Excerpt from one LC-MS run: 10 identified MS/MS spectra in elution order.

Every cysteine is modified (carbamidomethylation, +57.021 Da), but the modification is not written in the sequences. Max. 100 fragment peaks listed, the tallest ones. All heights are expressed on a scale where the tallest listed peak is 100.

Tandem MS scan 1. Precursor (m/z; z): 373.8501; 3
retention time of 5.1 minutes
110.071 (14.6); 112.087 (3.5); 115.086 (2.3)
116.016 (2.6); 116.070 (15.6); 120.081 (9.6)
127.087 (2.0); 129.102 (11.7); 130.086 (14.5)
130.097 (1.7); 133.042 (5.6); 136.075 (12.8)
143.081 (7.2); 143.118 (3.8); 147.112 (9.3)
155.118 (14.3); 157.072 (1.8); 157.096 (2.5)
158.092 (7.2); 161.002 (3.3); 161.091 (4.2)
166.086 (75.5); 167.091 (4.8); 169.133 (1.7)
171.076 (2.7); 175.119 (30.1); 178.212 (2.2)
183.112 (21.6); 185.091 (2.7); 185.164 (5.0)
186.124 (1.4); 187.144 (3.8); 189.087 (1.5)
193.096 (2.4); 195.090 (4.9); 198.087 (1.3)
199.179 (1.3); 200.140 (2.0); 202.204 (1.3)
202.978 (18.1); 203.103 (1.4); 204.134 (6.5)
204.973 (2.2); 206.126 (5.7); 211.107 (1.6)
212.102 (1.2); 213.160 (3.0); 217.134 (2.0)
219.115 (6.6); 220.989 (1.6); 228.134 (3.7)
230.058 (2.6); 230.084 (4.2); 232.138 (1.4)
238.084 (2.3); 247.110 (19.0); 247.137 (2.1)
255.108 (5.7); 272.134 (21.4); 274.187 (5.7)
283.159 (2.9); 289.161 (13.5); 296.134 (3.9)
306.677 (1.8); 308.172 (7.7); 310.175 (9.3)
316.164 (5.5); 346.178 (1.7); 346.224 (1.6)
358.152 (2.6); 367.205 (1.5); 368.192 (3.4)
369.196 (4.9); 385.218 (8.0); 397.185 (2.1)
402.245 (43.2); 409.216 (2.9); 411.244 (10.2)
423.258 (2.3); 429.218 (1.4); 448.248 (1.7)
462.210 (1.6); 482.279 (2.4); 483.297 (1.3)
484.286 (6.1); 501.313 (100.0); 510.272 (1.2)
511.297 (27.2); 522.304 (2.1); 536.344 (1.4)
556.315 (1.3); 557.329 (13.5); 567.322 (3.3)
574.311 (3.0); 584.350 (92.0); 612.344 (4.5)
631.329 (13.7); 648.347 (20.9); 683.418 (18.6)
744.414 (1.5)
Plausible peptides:
1. CNTLGYHVR 90%
Monoisotopic mass: 1118.5291 Da
Marked peaks: y1+ = 175.119, immonium H = 110.071, y5+ = 631.329, immonium Y = 136.075, y3+ = 411.244, y1-NH3+ = 158.092, y3++ = 206.126, y2+ = 274.187, a1+ = 133.042, y5++ = 316.164, immonium R-NH3 = 112.087, y4+ = 574.311, y6+ = 744.414

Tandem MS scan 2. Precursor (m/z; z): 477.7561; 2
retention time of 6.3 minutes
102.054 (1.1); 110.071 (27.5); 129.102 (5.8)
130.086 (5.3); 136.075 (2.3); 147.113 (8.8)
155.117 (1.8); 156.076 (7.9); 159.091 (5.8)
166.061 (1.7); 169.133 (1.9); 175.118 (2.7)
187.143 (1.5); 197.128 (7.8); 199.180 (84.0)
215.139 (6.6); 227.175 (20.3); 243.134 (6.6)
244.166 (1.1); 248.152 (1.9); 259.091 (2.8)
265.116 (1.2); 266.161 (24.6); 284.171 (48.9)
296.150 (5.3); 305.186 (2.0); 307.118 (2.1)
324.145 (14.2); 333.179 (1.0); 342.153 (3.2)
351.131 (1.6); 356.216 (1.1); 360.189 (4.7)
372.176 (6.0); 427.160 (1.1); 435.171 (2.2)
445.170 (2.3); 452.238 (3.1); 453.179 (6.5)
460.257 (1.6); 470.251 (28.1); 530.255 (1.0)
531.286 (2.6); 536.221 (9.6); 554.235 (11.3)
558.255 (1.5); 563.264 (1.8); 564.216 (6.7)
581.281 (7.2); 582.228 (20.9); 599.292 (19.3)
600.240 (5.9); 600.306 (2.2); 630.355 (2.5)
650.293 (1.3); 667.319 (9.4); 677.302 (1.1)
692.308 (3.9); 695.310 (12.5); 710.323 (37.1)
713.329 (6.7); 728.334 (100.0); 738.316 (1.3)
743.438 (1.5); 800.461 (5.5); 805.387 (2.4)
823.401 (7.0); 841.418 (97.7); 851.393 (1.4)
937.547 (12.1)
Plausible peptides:
1. ILEEWHK 99%
Monoisotopic mass: 953.4971 Da
Marked peaks: y5+ = 728.334, y6+ = 841.418, a2+ = 199.180, y2+ = 284.171, y5-H2O+ = 710.323, y3+ = 470.251, immonium H = 110.071, y2-H2O+ = 266.161, int. EEWH = 582.228, b2+ = 227.175, y4+ = 599.292, int. WH = 324.145, y1+ = 147.113, y4-H2O+ = 581.281, y6-H2O+ = 823.401, int. LE = 243.134, int. LE-CO = 215.139, int. LEE = 372.176, y1-H2O+ = 129.102, immonium W = 159.091, int. WH-CO = 296.150, y1-NH3+ = 130.086, y3-H2O+ = 452.238, int. EE = 259.091, int. EEW = 445.170, int. LEEW = 558.255, immonium E = 102.054, b3+ = 356.216, int. EEW-H2O = 427.160

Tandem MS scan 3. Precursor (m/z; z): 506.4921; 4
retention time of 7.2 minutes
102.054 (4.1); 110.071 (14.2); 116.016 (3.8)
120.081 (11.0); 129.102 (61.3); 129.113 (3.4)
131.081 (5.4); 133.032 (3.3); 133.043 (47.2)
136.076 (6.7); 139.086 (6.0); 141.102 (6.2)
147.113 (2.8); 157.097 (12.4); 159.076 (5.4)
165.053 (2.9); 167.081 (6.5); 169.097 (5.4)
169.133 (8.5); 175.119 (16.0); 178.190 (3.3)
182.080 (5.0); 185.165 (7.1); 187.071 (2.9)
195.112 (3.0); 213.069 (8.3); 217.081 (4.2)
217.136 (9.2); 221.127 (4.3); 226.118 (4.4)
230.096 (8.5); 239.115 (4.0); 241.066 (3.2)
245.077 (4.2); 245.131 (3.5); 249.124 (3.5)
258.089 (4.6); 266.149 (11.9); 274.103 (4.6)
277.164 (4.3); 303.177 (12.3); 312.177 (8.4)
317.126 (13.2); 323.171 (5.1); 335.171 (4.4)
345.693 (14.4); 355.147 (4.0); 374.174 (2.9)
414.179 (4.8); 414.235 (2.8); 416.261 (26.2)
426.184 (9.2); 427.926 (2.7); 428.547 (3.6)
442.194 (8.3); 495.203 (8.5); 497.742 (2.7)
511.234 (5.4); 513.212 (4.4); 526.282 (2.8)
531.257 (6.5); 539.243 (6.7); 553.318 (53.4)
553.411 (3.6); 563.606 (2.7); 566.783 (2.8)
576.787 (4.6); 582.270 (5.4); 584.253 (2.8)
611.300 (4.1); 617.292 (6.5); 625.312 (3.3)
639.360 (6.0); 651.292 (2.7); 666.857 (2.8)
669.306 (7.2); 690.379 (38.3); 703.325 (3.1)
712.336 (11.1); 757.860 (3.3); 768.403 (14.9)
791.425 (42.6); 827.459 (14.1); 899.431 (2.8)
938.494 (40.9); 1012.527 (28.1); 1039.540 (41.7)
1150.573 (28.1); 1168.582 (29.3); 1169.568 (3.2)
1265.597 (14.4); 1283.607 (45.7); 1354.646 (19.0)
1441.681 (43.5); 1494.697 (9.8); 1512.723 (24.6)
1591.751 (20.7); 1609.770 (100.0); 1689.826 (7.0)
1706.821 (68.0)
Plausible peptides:
1. GVCPPASADETFTHHLQR 99%
Monoisotopic mass: 2021.9378 Da
Marked peaks: y14+ = 1609.770, y15+ = 1706.821, a2+ = 129.102, y4+ = 553.318, immonium C(cam) = 133.043, y10+ = 1283.607, y12+ = 1441.681, y6+ = 791.425, y8+ = 1039.540, y7+ = 938.494, y5+ = 690.379, y9+ = 1168.582, y9-H2O+ = 1150.573, y3+ = 416.261, y13+ = 1512.723, y14-H2O+ = 1591.751, y11+ = 1354.646, y1+ = 175.119, y5++ = 345.693, y10-H2O+ = 1265.597, immonium H = 110.071, b3+ = 317.126, b2+ = 157.097, y2+ = 303.177, int. PPA = 266.149, y12-H2O++ = 712.336, immonium F = 120.081, y13-H2O+ = 1494.697, int. CP-CO = 230.096, int. PASAD = 442.194, b7+ = 669.306, int. PPASAD = 539.243, int. PA-CO = 141.102, b2-H2O+ = 139.086, b6+ = 582.270, b5+ = 511.234, int. PA = 169.097, int. AS-CO = 131.081, int. AS = 159.076, b4+ = 414.179, int. SAD = 274.103, int. CP = 258.089, int. TF-CO = 221.127, y4++ = 277.164, int. DE = 245.077, int. DE-CO = 217.081, immonium E = 102.054, int. TH = 239.115, y10+++ = 428.547, int. TF = 249.124, immonium R = 129.113, int. PP = 195.112, int. AD = 187.071, b7-H2O+ = 651.292

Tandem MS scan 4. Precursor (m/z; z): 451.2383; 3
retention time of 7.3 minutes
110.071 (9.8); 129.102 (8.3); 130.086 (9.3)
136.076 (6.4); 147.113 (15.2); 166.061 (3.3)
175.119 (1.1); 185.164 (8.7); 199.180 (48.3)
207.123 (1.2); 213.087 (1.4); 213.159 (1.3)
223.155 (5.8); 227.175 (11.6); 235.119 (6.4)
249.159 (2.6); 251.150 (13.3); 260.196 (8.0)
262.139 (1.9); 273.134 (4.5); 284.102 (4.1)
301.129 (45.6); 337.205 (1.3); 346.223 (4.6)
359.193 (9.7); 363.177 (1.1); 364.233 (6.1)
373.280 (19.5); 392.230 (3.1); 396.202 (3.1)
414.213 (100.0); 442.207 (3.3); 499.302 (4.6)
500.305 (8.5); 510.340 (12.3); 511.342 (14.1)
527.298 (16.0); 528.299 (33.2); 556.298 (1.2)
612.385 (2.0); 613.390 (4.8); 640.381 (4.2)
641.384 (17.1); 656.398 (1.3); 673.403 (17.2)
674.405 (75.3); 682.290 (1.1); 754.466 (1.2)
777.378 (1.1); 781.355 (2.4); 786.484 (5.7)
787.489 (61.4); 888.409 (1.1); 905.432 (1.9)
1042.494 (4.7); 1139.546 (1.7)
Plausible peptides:
1. VIPHQFDGVPDK 90%
Monoisotopic mass: 1350.6932 Da
Marked peaks: y1+ = 147.113, immonium H = 110.071, y3+ = 359.193, y1-NH3+ = 130.086, a2+ = 185.164, y1-H2O+ = 129.102, y9+ = 1042.494, y8+ = 905.432, y2+ = 262.139, y10+ = 1139.546, b2+ = 213.159, y8-NH3+ = 888.409, y7+ = 777.378

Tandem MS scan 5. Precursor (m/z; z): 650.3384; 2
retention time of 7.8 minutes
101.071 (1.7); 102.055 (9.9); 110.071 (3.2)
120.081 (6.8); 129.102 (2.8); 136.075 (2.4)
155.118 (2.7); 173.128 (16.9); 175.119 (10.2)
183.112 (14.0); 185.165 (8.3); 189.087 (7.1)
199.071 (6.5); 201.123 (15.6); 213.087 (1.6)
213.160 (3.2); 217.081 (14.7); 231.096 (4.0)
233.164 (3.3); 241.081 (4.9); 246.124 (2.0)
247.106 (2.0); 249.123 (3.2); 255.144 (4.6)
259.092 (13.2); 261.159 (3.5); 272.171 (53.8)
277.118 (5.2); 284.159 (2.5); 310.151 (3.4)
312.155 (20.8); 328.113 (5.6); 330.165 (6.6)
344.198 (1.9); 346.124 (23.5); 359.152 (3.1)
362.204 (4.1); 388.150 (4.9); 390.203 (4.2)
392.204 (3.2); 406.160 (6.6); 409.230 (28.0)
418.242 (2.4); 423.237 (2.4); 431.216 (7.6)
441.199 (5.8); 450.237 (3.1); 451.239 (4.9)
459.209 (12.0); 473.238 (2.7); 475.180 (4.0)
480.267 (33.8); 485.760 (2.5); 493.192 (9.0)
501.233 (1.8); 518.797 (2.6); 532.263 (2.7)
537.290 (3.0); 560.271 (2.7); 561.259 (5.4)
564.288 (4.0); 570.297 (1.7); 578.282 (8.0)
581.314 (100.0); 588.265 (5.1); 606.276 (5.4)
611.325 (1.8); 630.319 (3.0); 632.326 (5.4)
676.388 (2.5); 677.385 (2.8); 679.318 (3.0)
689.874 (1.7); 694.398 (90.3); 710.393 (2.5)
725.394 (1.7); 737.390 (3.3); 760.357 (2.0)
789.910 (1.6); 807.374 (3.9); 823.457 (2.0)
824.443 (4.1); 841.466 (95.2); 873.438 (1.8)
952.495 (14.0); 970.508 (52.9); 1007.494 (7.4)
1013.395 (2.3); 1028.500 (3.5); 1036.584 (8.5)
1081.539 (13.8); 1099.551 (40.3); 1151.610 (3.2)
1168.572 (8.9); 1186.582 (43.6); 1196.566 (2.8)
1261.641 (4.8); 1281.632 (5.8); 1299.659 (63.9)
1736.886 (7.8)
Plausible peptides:
1. LSEEFLTAHPR 99%
Monoisotopic mass: 1298.6619 Da
Marked peaks: y5+ = 581.314, y7+ = 841.466, y6+ = 694.398, precursor+ = 1299.659, y2+ = 272.171, y8+ = 970.508, y10+ = 1186.582, y9+ = 1099.551, y4+ = 480.267, y3+ = 409.230, int. SEE = 346.124, b3-H2O+ = 312.155, a2+ = 173.128, b2+ = 201.123, int. SE = 217.081, y8-H2O+ = 952.495, b2-H2O+ = 183.112, y9-H2O+ = 1081.539, int. EE = 259.092, b4+ = 459.209, y1+ = 175.119, immonium E = 102.055, int. SEEF = 493.192, y10-H2O+ = 1168.572, a5+ = 578.282, int. SE-CO = 189.087, immonium F = 120.081, b3+ = 330.165, int. EEF = 406.160, int. SE-H2O = 199.071, b4-H2O+ = 441.199, int. SEE-H2O = 328.113, b5+ = 606.276, int. EF = 277.118, b5-H2O+ = 588.265, int. EEF-H2O = 388.150, int. EE-H2O = 241.081, y2-NH3+ = 255.144, int. EFL = 390.203, int. FLT = 362.204, y7-NH3+ = 824.443, y5-NH3+ = 564.288, int. EE-CO = 231.096, b9+ = 1028.500, int. FL = 261.159, int. TAH = 310.151, int. FL-CO = 233.164, y3-NH3+ = 392.204, immonium H = 110.071, int. EF-CO = 249.123, y8++ = 485.760, y6-H2O+ = 676.388, int. LTAH = 423.237, y7-H2O+ = 823.457, int. FLT-H2O = 344.198, b8-H2O+ = 873.438

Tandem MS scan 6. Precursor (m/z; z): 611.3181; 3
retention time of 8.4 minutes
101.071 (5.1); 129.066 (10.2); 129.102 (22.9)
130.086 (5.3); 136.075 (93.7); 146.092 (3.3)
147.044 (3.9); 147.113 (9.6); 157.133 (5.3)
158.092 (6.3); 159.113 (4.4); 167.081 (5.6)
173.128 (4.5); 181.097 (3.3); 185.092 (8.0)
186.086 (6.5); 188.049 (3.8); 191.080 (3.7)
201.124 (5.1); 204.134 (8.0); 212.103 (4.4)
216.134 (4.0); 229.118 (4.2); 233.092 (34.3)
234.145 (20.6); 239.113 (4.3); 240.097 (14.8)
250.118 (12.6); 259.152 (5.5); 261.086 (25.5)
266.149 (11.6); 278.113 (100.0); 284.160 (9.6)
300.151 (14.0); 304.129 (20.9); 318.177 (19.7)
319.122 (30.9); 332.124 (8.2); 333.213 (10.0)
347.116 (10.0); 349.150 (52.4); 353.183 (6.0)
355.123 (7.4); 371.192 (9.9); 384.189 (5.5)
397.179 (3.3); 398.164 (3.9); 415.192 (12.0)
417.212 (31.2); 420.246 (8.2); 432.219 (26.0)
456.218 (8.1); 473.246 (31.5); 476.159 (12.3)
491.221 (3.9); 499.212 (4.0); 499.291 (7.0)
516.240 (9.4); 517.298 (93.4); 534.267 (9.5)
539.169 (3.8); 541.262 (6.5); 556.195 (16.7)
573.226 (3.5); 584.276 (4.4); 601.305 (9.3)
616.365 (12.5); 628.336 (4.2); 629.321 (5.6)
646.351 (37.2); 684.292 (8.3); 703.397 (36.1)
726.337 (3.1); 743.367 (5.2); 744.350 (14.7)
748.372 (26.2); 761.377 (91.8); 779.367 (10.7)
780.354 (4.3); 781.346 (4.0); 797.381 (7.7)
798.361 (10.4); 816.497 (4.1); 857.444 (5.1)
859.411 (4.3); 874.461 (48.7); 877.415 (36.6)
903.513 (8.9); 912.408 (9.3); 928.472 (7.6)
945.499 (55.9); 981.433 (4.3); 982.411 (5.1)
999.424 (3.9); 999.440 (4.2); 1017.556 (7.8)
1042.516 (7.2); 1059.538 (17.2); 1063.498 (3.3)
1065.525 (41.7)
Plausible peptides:
1. QQDSDKLNSLSVPSVSK 99%
Monoisotopic mass: 1830.9323 Da
Marked peaks: y5+ = 517.298, y7+ = 703.397, y1-H2O+ = 129.102, y2+ = 234.145, b5-H2O+ = 556.195, b2-NH3+ = 240.097, y6+ = 616.365, int. SVP-H2O = 266.149, b7-NH3+ = 798.361, y3+ = 333.213, int. SVPS = 371.192, y1+ = 147.113, int. SVP = 284.160, b8-NH3+ = 912.408, y9+ = 903.513, b6-H2O+ = 684.292, y4+ = 420.246, b8-H2O++ = 456.218, y10+ = 1017.556, b7-H2O+ = 797.381, b3-NH3+ = 355.123, y5-H2O+ = 499.291, y5++ = 259.152, y1-NH3+ = 130.086, a1+ = 101.071, b2-H2O+ = 239.113, b9-NH3+ = 999.440, y2-H2O+ = 216.134
Probable co-eluting peptide: YNALDLTNNGK, 2+, precursor 611.81. Ions: y2+ = 204.134, b2+ = 278.113, y3+ = 318.177, b3+ = 349.150, y4+ = 432.219, y6+ = 646.351, y7+ = 761.377, y8+ = 874.461, y9+ = 945.499, y10+ = 1059.538

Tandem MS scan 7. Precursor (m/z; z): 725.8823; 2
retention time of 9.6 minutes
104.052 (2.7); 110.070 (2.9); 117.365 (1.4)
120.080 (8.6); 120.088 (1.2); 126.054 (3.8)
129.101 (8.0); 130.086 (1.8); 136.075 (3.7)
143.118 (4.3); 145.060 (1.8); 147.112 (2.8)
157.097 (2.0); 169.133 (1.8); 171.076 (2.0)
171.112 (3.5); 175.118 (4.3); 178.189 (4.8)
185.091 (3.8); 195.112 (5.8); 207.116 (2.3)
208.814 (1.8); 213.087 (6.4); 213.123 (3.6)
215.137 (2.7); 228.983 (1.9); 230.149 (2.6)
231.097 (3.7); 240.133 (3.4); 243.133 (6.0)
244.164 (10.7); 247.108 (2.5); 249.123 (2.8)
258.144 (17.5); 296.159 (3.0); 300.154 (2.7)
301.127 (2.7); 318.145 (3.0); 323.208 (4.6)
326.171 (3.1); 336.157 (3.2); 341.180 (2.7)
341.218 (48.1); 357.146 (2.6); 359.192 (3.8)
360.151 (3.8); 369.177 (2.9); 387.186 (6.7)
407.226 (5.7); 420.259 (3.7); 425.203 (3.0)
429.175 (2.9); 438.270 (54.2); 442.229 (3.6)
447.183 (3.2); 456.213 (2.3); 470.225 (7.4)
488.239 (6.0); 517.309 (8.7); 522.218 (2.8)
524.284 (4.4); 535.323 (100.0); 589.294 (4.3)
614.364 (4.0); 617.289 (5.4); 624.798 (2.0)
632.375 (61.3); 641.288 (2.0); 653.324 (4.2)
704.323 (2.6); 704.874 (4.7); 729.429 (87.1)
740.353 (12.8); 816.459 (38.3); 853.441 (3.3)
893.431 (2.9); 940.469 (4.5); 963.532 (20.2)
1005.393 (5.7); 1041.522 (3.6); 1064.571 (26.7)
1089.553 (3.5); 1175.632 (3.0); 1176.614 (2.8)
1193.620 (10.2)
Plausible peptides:
1. SGIETFSPPPPPPK 99%
Monoisotopic mass: 1449.7504 Da
Marked peaks: y5+ = 535.323, y7+ = 729.429, y6+ = 632.375, y4+ = 438.270, y3+ = 341.218, y8+ = 816.459, y10+ = 1064.571, y9+ = 963.532, b3+ = 258.144, y2+ = 244.164, y11+ = 1193.620, immonium F = 120.080, y1-H2O+ = 129.101, b5-H2O+ = 470.225, b4+ = 387.186, int. ET-H2O = 213.087, b5+ = 488.239, int. IE = 243.133, int. PP = 195.112, b6-H2O+ = 617.289, y3-H2O+ = 323.208, y10-NH3++ = 524.284, int. GI-CO = 143.118, a4+ = 359.192, int. SP = 185.091, int. ET = 231.097, y4-H2O+ = 420.259, int. GI = 171.112, b3-H2O+ = 240.133, int. TFS = 336.157, int. TFS-H2O = 318.145, b4-H2O+ = 369.177, y1+ = 147.112, int. TF = 249.123, int. GIE = 300.154, int. IE-CO = 215.137, b7-H2O+ = 704.323, a3+ = 230.149, int. SP-CO = 157.097, y1-NH3+ = 130.086, b2+ = 145.060

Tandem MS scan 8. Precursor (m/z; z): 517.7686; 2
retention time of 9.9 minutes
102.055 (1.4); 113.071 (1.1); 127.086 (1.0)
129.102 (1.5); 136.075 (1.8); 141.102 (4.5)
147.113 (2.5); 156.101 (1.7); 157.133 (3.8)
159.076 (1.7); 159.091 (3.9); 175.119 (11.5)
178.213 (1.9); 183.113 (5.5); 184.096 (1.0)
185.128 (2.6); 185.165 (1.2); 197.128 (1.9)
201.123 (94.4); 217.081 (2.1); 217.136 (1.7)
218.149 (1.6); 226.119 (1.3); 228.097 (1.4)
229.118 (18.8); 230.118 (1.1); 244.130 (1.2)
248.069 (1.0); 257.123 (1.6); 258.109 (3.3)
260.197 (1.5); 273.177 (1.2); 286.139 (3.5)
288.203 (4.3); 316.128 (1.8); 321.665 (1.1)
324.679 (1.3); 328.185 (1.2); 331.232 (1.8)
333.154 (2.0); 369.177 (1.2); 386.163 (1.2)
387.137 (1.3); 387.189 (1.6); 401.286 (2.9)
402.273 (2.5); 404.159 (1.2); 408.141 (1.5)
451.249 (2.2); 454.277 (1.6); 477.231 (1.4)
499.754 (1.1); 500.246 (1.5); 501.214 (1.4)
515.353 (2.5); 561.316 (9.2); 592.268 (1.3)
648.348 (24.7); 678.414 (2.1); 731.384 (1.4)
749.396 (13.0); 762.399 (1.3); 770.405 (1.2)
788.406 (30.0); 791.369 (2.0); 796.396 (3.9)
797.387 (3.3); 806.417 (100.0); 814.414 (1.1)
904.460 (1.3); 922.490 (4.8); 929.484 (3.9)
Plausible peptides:
1. DLGTSCLIR 99%
Monoisotopic mass: 1033.5226 Da
Marked peaks: y7+ = 806.417, a2+ = 201.123, y7-H2O+ = 788.406, y5+ = 648.348, b2+ = 229.118, y6+ = 749.396, y1+ = 175.119, y4+ = 561.316, y2+ = 288.203, b3+ = 286.139, y3+ = 401.286, y8-H2O++ = 451.249, int. GT = 159.076, b4+ = 387.189, y6-H2O+ = 731.384, y5++ = 324.679, b4-H2O+ = 369.177, int. SC = 248.069

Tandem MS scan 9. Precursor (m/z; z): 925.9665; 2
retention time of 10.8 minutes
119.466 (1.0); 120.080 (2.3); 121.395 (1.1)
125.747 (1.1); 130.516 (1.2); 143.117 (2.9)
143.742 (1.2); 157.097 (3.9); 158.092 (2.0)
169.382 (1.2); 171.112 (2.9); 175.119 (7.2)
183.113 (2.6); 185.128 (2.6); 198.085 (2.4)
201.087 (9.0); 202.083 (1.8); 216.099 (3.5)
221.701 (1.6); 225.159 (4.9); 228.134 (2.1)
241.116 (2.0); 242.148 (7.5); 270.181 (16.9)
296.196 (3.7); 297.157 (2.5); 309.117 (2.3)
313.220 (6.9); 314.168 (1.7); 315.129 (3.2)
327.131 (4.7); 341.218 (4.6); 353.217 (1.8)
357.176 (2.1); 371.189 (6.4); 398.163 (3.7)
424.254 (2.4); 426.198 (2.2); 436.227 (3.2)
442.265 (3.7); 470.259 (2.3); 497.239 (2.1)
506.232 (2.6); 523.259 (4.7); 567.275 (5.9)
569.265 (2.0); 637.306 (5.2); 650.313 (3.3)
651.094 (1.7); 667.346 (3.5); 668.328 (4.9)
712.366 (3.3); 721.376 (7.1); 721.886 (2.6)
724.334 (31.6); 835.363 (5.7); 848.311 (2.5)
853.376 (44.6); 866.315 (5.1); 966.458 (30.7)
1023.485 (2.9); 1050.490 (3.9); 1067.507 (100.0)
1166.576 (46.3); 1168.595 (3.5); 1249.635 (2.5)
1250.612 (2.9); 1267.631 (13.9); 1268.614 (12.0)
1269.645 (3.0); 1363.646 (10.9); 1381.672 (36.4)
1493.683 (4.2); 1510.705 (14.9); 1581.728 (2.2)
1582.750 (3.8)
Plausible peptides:
1. VGLAENTVTIESNSGGFR 99%
Monoisotopic mass: 1849.9170 Da
Marked peaks: y10+ = 1067.507, y11+ = 1166.576, y8+ = 853.376, y13+ = 1381.672, y7+ = 724.334, y9+ = 966.458, b3+ = 270.181, y14+ = 1510.705, y12+ = 1267.631, y13-H2O+ = 1363.646, int. AE = 201.087, int. GLA = 242.148, y1+ = 175.119, a4+ = 313.220, int. GLAE = 371.189, b6-NH3+ = 567.275, y8-H2O+ = 835.363, y6+ = 637.306, b7-NH3+ = 668.328, y5+ = 523.259, b4+ = 341.218, y14-NH3+ = 1493.683, y10-NH3+ = 1050.490, b2+ = 157.097, a5+ = 442.265, int. NT = 216.099, b7-H2O+ = 667.346, int. AEN = 315.129, y4+ = 436.227, y12-NH3+ = 1250.612, int. GL = 171.112, int. GL-CO = 143.117, int. LA = 185.128, y5-NH3+ = 506.232, int. NT-H2O = 198.085, b5+ = 470.259, immonium F = 120.080, y15+ = 1581.728, y1-NH3+ = 158.092, int. SN = 202.083, int. LAE = 314.168

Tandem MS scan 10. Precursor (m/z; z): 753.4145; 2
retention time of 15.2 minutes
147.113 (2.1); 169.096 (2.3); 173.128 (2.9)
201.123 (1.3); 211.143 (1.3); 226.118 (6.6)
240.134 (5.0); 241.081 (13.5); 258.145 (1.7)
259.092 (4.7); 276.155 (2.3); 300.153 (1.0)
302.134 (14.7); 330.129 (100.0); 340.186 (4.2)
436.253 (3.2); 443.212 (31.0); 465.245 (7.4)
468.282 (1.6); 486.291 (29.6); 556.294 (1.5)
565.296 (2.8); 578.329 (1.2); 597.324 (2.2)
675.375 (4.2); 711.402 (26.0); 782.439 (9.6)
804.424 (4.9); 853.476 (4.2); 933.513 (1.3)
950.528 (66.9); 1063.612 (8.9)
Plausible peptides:
1. [+42.0106]-TDALLPAAPQPLEK 99%
Monoisotopic mass: 1504.8137 Da
Marked peaks: b3+ = 330.129, y9+ = 950.528, b4+ = 443.212, y4+ = 486.291, y6+ = 711.402, a3+ = 302.134, b2-H2O+ = 241.081, y7+ = 782.439, y10+ = 1063.612, int. PAAPQ = 465.245, int. PQ = 226.118, int. PAA = 240.134, b2+ = 259.092, int. PLE = 340.186, y8+ = 853.476, int. PQPL = 436.253, int. PQPLE = 565.296, y2+ = 276.155, int. PA = 169.096, y5-NH3+ = 597.324, y1+ = 147.113, y2-H2O+ = 258.145, y4-H2O+ = 468.282, b5+ = 556.294, int. LP = 211.143, int. DAL = 300.153

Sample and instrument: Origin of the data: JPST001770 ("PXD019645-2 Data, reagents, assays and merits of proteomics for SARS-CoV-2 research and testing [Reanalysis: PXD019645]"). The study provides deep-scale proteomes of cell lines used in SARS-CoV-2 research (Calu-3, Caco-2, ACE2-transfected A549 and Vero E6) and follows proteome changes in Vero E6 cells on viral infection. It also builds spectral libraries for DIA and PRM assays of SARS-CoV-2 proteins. Proteolytic enzyme: trypsin. Mass spectrometer used: Orbitrap Fusion Lumos.